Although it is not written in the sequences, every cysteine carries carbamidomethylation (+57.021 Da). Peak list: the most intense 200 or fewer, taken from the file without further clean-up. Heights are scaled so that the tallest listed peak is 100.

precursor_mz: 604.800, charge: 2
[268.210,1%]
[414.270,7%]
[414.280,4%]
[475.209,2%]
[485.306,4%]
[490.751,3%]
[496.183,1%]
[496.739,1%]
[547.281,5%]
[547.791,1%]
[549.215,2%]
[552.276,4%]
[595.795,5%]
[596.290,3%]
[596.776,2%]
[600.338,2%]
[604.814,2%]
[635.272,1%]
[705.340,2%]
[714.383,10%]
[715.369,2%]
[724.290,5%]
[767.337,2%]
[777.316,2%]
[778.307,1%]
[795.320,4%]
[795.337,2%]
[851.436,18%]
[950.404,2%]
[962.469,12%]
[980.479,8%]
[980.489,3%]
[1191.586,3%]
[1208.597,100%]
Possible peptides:
- DIEHNDAPGLK - 0.99
Modified residues: none; Chemical formula: C51H81N15O19; Bond coverage: 8 of 10; Protein: Uncharacterized protein (A0A6M4B9T0); Protein positions: 595-605; Measured neutral mass: 1207.585 Da; Order not fixed by the main ion series: P8-G9, L10-K11
What each peak is: [(414.270, "y4"), (485.306, "y5"), (600.338, "y6"), (714.383, "y7"), (851.436, "y8"), (980.479, "y9"), (490.751, "y9^2"), (547.281, "y10^2"), (724.290, "b6"), (795.320, "b7"), (475.209, "b9^2"), (962.469, "y9-18"), (777.316, "b7-18"), (778.307, "b7-17"), (595.795, "precursor-18^2"), (1208.597, "precursor")]

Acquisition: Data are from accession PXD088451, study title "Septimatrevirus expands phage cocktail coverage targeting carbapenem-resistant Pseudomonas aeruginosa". Proteins extracted in SDT buffer at 95°C, FASP digestion with trypsin, peptides extracted with formic acid/acetonitrile into PEG-preloaded vials; nanoLC (RSLC, 2-column, 108 min) DDA on timsTOF HT. The peptides result from digestion with trypsin. MS used: timsTOF HT.